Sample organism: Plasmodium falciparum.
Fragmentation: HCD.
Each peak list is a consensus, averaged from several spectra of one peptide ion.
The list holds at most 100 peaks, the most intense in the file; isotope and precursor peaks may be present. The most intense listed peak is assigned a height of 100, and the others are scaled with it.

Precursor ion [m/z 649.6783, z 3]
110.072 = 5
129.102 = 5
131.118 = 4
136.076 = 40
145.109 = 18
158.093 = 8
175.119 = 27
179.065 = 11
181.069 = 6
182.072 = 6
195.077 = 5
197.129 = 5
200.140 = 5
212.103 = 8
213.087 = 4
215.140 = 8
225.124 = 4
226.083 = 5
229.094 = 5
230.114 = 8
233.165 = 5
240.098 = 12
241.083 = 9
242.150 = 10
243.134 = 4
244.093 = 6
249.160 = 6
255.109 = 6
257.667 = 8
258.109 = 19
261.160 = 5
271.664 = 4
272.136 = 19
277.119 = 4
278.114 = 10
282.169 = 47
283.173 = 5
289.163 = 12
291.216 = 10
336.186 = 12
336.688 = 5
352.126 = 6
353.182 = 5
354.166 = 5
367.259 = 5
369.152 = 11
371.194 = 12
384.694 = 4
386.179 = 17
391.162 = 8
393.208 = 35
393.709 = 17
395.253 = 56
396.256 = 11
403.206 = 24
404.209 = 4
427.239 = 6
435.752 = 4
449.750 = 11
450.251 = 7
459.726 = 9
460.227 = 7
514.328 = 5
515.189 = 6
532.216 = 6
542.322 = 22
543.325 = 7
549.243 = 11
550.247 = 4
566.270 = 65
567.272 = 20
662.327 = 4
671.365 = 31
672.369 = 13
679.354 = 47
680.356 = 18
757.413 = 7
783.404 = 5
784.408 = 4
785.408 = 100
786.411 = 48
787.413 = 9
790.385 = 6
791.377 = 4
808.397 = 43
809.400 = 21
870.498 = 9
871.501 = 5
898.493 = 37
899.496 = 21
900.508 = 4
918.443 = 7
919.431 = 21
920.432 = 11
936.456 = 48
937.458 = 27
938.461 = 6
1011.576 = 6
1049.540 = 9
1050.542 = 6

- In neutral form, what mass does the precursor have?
  It is 1946.013 Da, since (m/z − 1.00728) × 3 gives that value.

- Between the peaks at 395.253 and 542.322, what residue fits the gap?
  Here the gap is 147.069, a match for phenylalanine (F) with its residue mass of 147.068.

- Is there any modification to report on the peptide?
  Yes. To report: an iTRAQ 4-plex tag on the N-terminus.

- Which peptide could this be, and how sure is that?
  {"(itraq4)-HIFENLLQEIYNNR": "99%"}

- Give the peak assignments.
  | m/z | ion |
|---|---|
| 785.408 | b_5+ |
| 566.270 | y_4+ |
| 395.253 | b_2+ |
| 786.411 | b_5+ M+1 |
| 936.456 | y_7+ |
| 282.169 | b_1+ |
| 679.354 | y_5+ |
| 808.397 | y_6+ |
| 136.076 | Imm-Y |
| 898.493 | b_6+ |
| 393.208 | b_5++ |
| 671.365 | b_4+ |
| 175.119 | y_1+ |
| 937.458 | y_7+ M+1 |
| 403.206 | y_3+ |
| 542.322 | b_3+ |
| 919.431 | y_7-NH3+ |
| 899.496 | b_6+ M+1 |
| 809.400 | y_6+ M+1 |
| 567.272 | y_4+ M+1 |
| 258.109 | internal-QE |
| 272.136 | y_2-NH3+ |
| 145.109 | cleaved tag |
| 680.356 | y_5+ M+1 |
| 393.709 | b_5++ M+1 |
| 386.179 | y_3-NH3+ |
| 672.369 | b_4+ M+1 |
| 336.186 | b_4++ |
| 371.194 | internal-LQE |
| 289.163 | y_2+ |
| 240.098 | internal-QE-H2O |
| 549.243 | y_4-NH3+ |
| 920.432 | y_7-NH3+ M+1 |
| 396.256 | b_2+ M+1 |
| 449.750 | b_6++ |
| 278.114 | internal-YN |
| 242.150 | internal-LQ |
| 459.726 | y_7-H2O++ |
| 1049.540 | y_8+ |
| 870.498 | a_6+ |
| 787.413 | b_5+ M+2 |
| 158.093 | y_1-NH3+ |
| 391.162 | internal-FEN |
| 230.114 | internal-QE-CO |
| 215.140 | internal-EI-CO |
| 918.443 | y_7-H2O+ |
| 543.325 | b_3+ M+1 |
| 460.227 | y_7-H2O++ M+1 |
| 757.413 | a_5+ |
| 450.251 | b_6++ M+1 |
| 790.385 | y_6-H2O+ |
| 244.093 | internal-EN |
| 938.461 | y_7+ M+2 |
| 1050.542 | y_8+ M+1 |
| 1011.576 | b_7+ |
| 229.094 | internal-NN |
| 514.328 | a_3+ |
| 110.072 | Imm-H |
| 283.173 | b_1+ M+1 |
| 336.688 | b_4++ M+1 |
| 261.160 | internal-IF |
| 871.501 | a_6+ M+1 |
| 367.259 | a_2+ |
| 353.182 | internal-LQE-H2O |
| 233.165 | internal-IF-CO |
| 226.083 | internal-EN-H2O |
| 791.377 | y_6-NH3+ |
| 404.209 | y_3+ M+1 |
| 662.327 | y_5-NH3+ |
| 384.694 | b_5-NH3++ |
| 225.124 | internal-EI-H2O |
| 243.134 | internal-EI |
| 900.508 | b_6+ M+2 |
| 271.664 | b_3++ |
| 550.247 | y_4-NH3+ M+1 |
| 277.119 | internal-FE |

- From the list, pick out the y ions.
  y1, y2, y3, y4, y5, y6, y7 and y8.

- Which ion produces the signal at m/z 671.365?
  m/z 671.365 is assigned as b_4+, that is, the first 4 residues (HIFE), charge 1+.

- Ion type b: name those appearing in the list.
  b1, b2, b3, b4, b5, b6 and b7.